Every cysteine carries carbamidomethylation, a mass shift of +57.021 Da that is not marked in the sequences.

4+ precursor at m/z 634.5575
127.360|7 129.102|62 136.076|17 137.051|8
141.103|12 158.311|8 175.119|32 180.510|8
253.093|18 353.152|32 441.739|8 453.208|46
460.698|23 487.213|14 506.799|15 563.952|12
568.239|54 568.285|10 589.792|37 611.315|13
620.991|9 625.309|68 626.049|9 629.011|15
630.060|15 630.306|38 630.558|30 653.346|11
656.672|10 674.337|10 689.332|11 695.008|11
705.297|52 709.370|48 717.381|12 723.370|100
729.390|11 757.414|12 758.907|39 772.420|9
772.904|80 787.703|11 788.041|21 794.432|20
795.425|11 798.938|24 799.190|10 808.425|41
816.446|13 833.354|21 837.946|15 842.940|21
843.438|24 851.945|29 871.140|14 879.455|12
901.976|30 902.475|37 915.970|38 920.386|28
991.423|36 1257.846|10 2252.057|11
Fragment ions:
y1 +R: 175.119
y3 +YD: 453.208
y4 +D: 568.239
y5 +H: 705.297
y5++: 353.152
y6 +Q: 833.354
y7 +S: 920.386
y7++: 460.698
y8 +A: 991.423
b9++: 589.792
b10++ +A: 625.309
b12++ +PV: 723.370
b13++ +V: 772.904
b14++ +A: 808.425
b15++ +S: 851.945
b16++ +Q: 915.970
b17+++ +H: 656.672
b18+++ +D: 695.008
b20+++ +YD: 787.703
y8-H2O++: 487.213
b15-H2O++: 842.940
precursor-H2O++++: 630.060
precursor-NH3++++: 630.306
internal-HD: 253.093
Imm-Y: 136.076
precursor-NH3++++ 13C: 630.558
b20+++ 13C: 788.041
b15-H2O++ 13C: 843.438
Assignment: (ac)-MYRTSRINNAPVVASQHDYDR
Match probability: 99%
Next best: n/a
Mods: acetylation on the N-terminus; Molecular formula: C107H167N35O35S; Intensity explained: 63%; Measured neutral mass: 2534.201 Da; Residues the ladder does not order: M1-N9, P11-V12, Y19-D20

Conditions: Protease for the digest: Asp-N. Fragment spectra were generated by HCD and measured on Orbitrap Exploris 480.